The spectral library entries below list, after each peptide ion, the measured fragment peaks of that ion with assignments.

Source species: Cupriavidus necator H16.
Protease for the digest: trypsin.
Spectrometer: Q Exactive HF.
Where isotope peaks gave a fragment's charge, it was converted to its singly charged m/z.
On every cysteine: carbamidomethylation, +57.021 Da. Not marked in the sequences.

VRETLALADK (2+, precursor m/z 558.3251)
110.072   4
112.087   6 immonium R-NH3
113.071   3
119.866   3
128.072   3
128.082   62
129.102   81 y(1)-H2O
130.087   77 y(1)-NH3
130.098   100
130.108   6
136.076   4
141.067   3
146.023   3
147.113   100 y(1)
157.134   5 int. LA-CO
175.120   7
185.129   6 int. LA
187.072   3 int. AD
187.708   3
197.129   5
199.108   5
209.092   3
212.368   11
226.119   13
227.102   3
239.150   13 b(2)-NH3
244.130   13 y(2)-H2O
245.113   6 y(2)-NH3
256.179   3 b(2)
260.198   4
262.140   64 y(2)
270.306   3
300.155   5 int. LAD
305.221   4
315.169   4 y(3)-H2O
326.178   3
333.179   23 y(3)
368.198   3 b(3)-NH3
446.262   9 y(4)
494.357   4
571.357   7 a(5)
599.349   11 b(5)
642.394   9 a(6)
670.387   57 b(6)
755.482   22 a(7)
783.471   37 b(7)
826.514   15 a(8)
854.510   24 b(8)
897.561   3
969.537   44 b(9)
986.562   59
1115.641   44 prec
Conf.: 99%